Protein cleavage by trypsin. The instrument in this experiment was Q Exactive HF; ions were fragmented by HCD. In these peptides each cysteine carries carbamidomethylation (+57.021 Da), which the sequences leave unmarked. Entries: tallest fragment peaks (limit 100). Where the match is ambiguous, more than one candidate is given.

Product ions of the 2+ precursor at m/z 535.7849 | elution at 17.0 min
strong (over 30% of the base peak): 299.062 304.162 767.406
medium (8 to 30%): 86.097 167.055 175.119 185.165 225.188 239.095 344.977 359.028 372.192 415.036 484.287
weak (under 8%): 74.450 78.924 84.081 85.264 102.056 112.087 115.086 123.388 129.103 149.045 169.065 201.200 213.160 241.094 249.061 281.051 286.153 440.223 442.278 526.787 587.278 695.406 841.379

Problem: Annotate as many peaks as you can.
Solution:
175.119: y1 +R
304.162: y2 +E
587.278: y5 +PAD
372.192: y6^2 +R
213.160: b2 +IV
484.287: b4 +DR
767.406: b7 +PAD
286.153: y2-H2O
841.379: y7-NH3
185.165: a2
440.223: internal-DRPA
86.097: immonium L/I
102.056: immonium E
112.087: immonium R-NH3

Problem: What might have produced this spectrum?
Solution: IVDRPADER
Match confidence: 99%

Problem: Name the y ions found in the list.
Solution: y1, y2, y5 and y6.

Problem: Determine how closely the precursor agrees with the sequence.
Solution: Error +3.4 ppm vs. calculated m/z 535.7831.

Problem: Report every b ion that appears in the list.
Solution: b2, b4 and b7.